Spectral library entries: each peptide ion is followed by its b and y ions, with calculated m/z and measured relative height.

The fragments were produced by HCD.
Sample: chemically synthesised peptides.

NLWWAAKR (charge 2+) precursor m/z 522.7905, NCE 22
175.119	11	y1
228.134	46	b2
303.214	3	y2
374.251	10	y3
409.227	82	y6^2
414.214	47	b3
445.288	31	y4
465.769	19	y7^2
600.293	10	b4
631.367	91	y5
671.330	3	b5
817.447	100	y6

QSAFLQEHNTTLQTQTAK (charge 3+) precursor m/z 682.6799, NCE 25
147.113	2	y1
216.098	12	b2
218.150	3	y2
287.135	4	b3
319.198	3	y3
395.227	4	y7^2
548.304	18	y5
621.826	17	y11^2
676.362	33	y6
686.347	30	y12^2
750.376	52	y13^2
789.446	35	y7
806.918	100	y14^2
880.452	48	y15^2
890.494	17	y8
915.971	65	y16^2
950.463	4	b17^2
959.487	27	y17^2
991.542	10	y9
1105.585	11	y10

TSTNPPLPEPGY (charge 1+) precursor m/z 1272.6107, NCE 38
182.081	3	y1
189.087	4	b2
239.103	11	y2
336.155	100	y3
404.178	2	b4
465.198	2	y4
501.230	2	b5
562.251	10	y5
598.283	1	b6
675.335	3	y6
711.367	3	b7
772.388	2	y7
869.440	18	y8